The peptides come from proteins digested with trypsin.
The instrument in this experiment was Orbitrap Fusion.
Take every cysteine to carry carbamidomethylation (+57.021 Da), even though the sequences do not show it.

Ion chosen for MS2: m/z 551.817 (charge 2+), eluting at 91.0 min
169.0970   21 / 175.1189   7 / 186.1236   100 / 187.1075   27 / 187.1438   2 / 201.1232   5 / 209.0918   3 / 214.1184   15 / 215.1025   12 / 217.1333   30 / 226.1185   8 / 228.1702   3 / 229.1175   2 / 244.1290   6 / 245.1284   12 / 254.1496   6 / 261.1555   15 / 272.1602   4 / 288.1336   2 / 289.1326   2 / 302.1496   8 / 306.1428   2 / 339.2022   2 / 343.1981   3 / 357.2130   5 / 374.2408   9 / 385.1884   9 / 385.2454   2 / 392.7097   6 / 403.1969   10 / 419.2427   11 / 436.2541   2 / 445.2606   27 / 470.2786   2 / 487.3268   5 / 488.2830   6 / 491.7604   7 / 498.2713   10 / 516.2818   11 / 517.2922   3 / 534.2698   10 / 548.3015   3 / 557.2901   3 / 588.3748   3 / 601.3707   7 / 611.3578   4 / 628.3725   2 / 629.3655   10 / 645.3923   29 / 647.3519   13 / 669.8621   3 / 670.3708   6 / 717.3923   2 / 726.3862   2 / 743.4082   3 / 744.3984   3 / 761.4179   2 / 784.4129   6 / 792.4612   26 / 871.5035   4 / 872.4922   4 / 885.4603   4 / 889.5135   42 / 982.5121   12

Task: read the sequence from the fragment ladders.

Precursor m/z 551.817, charge 2+, neutral mass 1101.619 Da.

y ladder (C-terminus first), start = water + proton (19.018):
y2 261.1555: +242.1377 = a gap consistent with E + L/I, or K + N
y3 374.2408: +113.0853 = L/I
y4 487.3268: +113.0860 = L/I
y5 588.3748: +101.0480 = T
y6 645.3923: +57.0175 = G
y7 792.4612: +147.0689 = F
y8 889.5135: +97.0523 = P
MH+ exceeds the last y ion by 213.11, corresponding to a gap consistent with G + R, or N + V

So far the sequence reads <213.11>PFGTLL<242.1377>, with masses in place of the unread parts. L is written for L/I.

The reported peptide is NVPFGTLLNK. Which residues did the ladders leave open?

NV weighs 213.111, for the gap of 213.11.
NK weighs 242.138, for the gap of 242.1377.
Whole peptide: calculated 1101.618 Da, measured 1101.619.

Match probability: 99%
Identified fragments: {"186.1236": "a2", "214.1184": "b2", "217.1333": "internal PF-CO", "244.1290": "y2-NH3", "245.1284": "internal PF", "254.1496": "internal GTL-H2O", "261.1555": "y2", "272.1602": "internal GTL", "288.1336": "internal FGT-H2O", "302.1496": "internal PFG", "306.1428": "internal FGT", "357.2130": "y3-NH3", "374.2408": "y3", "385.2454": "internal GTLL", "403.1969": "internal PFGT", "436.2541": "y8-H2O 2+", "445.2606": "y8 2+", "487.3268": "y4", "516.2818": "internal PFGTL", "588.3748": "y5", "628.3725": "y6-NH3", "629.3655": "internal PFGTLL", "645.3923": "y6", "792.4612": "y7", "871.5035": "y8-H2O", "872.4922": "y8-NH3", "889.5135": "y8"}
Probable second peptide in the scan: DVVKDLPTHLDLMR (3+), giving y1 175.1189, b2 215.1025, y3 419.2427, y4 534.2698, b5 557.2901, y5 647.3519, y6 784.4129, y7 885.4603, y8 982.5121